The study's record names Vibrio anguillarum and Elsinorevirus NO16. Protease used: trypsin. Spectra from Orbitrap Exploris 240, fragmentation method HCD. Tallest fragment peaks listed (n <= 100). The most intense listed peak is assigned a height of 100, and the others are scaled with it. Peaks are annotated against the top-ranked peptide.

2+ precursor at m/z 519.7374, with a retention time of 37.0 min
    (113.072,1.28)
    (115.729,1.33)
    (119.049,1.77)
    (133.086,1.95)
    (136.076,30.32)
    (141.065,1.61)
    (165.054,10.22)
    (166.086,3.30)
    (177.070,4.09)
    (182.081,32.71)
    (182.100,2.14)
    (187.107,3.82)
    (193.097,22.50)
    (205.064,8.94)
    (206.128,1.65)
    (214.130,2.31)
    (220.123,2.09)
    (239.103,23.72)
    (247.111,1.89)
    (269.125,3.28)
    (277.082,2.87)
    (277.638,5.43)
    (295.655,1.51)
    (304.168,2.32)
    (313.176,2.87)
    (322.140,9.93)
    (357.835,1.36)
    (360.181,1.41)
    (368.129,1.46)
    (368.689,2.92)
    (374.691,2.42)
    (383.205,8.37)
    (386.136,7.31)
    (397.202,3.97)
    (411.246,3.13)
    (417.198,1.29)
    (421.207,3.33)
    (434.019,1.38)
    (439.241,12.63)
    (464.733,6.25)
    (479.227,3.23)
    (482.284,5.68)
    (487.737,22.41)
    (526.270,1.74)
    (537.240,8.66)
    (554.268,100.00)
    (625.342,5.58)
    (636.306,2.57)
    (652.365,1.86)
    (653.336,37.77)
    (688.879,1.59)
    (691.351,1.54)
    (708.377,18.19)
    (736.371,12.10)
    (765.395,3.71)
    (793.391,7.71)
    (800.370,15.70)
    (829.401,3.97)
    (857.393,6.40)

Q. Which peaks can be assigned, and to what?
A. 136.076 -> Y immonium, 177.070 -> internal-M[Oxidation]G-CO, 182.081 -> y1, 205.064 -> internal-M[Oxidation]G, 214.130 -> b2, 220.123 -> b4^2, 239.103 -> y2, 247.111 -> internal-VM[Oxidation], 269.125 -> b5-NH3^2, 277.638 -> b5^2, 322.140 -> y3-CH4SO, 368.129 -> y3-H2O, 386.136 -> y3, 411.246 -> a4, 421.207 -> y4-CH4SO, 439.241 -> b4, 487.737 -> parent-CH4SO^2, 526.270 -> a5, 537.240 -> b5-NH3, 554.268 -> b5, 625.342 -> a6, 636.306 -> b6-NH3, 653.336 -> b6, 736.371 -> b7-CH4SO, 793.391 -> b8-CH4SO, 800.370 -> b7, 829.401 -> a8, 857.393 -> b8

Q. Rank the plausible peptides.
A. RGPQDVM[Oxidation]GY (99%)

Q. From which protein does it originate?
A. Viral coat protein P2 N-terminal domain-containing protein (EAY07_15855, A0AAW4ARE3, Vibrio anguillarum), residues 132 to 140 (other genes whose proteins hold it: 1).